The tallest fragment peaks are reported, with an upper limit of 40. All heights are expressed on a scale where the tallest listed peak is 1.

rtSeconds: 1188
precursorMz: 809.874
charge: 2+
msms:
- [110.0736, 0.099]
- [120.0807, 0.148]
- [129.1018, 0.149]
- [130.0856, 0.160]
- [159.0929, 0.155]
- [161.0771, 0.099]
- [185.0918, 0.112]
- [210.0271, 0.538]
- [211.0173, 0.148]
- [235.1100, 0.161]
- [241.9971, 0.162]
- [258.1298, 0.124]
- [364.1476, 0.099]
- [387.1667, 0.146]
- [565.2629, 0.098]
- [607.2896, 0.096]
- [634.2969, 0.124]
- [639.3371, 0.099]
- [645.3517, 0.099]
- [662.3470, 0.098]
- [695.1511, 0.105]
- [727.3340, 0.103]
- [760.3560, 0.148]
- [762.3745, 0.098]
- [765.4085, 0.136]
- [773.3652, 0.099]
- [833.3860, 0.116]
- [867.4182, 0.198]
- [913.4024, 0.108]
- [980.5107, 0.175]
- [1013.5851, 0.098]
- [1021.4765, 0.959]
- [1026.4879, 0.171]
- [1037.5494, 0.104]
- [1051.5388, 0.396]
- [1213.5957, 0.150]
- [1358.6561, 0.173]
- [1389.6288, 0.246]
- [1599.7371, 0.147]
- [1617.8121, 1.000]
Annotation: y5 = 639.3371 | y7 = 867.4182 | y8 = 980.5107 | y9 = 1051.5388 | y12 = 1358.6561 | y1-H2O = 129.1018 | y1-NH3 = 130.0856
Proposed peptide: EMGSYALNNYTEVK 0.90
Chemical formula: C70H107N17O25S
Monoisotopic mass: 1617.7345 Da
Share of listed intensity explained: 18%
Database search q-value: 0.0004
Precursor neutral mass: 1617.733 Da
Order not fixed by the main ion series: E1-M2, G3-Y5, Y10-K14

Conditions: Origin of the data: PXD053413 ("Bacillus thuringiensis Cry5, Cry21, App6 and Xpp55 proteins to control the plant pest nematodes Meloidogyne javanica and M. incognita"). Species sampled: Bacillus thuringiensis. The study tested the toxicity of Bacillus thuringiensis crystal proteins (Cry5, Cry21, App6, Xpp55) against the root-knot nematodes Meloidogyne javanica and M. incognita, in vitro and in planta with wild Bt strains. A single proteomic run was acquired, probably to identify the crystal proteins of a Bt strain. Proteins were subjected to digestion with trypsin. Source instrument: TripleTOF 6600.